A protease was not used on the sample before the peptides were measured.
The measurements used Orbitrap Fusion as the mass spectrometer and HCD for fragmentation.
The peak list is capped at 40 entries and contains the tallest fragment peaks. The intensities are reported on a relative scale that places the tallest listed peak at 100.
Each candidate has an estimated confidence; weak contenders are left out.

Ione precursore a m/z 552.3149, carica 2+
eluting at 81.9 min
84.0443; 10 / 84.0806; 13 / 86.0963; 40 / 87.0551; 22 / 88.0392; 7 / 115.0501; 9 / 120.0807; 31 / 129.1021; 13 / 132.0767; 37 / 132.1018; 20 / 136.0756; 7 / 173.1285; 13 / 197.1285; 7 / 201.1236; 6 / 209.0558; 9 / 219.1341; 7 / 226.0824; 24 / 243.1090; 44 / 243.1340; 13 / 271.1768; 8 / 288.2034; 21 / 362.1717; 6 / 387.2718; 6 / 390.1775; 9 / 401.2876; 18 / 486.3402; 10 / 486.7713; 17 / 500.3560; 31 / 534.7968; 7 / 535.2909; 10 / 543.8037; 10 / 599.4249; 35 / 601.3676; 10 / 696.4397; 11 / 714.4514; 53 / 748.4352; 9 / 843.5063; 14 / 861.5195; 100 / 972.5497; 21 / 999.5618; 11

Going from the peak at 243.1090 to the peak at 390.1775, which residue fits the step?
The spacing comes out at 147.0685. That corresponds to phenylalanine (F), residue mass 147.0684.

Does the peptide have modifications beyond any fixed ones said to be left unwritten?
None.

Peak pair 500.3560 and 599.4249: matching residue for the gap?
The residue matching the gap of 99.0689 is valine (V), residue mass 99.0684.

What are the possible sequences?
NQFDVVIRL - 99%

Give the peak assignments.
m/z 84.0443: imm Q-NH3
m/z 86.0963: imm L/I
m/z 87.0551: a1
m/z 88.0392: imm D
m/z 120.0807: imm F
m/z 132.1018: y1
m/z 226.0824: b2-NH3
m/z 243.1090: b2
m/z 271.1768: y2-NH3
m/z 288.2034: y2
m/z 362.1717: internal-FDV
m/z 390.1775: b3
m/z 401.2876: y3
m/z 486.7713: b8++
m/z 500.3560: y4
m/z 543.8037: parent-NH3++
m/z 599.4249: y5
m/z 696.4397: y6-H2O
m/z 714.4514: y6
m/z 843.5063: y7-H2O
m/z 861.5195: y7
m/z 972.5497: y8-NH3

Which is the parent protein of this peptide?
Lactosylceramide alpha-2,3-sialyltransferase (ST3GAL5, Q9UNP4), residues 214 to 222.

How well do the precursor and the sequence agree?
Referenced to the computed m/z of 552.3140, the error is +1.6 ppm.

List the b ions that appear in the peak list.
b2, b3 and b8.